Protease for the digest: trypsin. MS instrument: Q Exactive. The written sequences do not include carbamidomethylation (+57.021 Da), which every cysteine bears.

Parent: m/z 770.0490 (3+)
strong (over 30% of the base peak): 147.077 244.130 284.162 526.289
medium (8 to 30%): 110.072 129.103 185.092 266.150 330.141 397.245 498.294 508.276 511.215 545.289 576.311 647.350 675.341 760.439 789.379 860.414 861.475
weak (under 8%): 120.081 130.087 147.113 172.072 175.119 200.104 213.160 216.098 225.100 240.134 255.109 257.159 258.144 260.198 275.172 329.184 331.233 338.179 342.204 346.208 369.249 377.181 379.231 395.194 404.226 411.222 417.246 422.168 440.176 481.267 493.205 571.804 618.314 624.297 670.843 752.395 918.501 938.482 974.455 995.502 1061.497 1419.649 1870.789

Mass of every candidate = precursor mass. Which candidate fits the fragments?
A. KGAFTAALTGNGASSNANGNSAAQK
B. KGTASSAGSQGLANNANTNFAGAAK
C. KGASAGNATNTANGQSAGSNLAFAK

Candidate A: KGAFTAALTGNGASSNANGNSAAQK. The b and y ion matches total 20 for A, 3 for B and 4 for C.

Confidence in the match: 99%
Peak assignments: 120.081: b3-H2O^2, 129.103: y1-H2O, 130.087: y1-NH3, 147.113: y1, 172.072: internal-GN, 200.104: internal-AQ, 216.098: internal-GAS, 240.134: b3-NH3, 244.130: y5-NH3^2, 257.159: b3, 258.144: y2-NH3, 275.172: y2, 329.184: y3-NH3, 330.141: internal-TGNG, 338.179: y7^2, 346.208: y3, 377.181: internal-GAFT, 395.194: y8^2, 404.226: b4, 417.246: y4, 545.289: b12^2, 571.804: b13-H2O^2, 576.311: b6, 618.314: y6, 647.350: b7, 675.341: y7, 760.439: b8, 789.379: y8, 860.414: y9, 861.475: b9, 918.501: b10, 974.455: y10, 1061.497: y11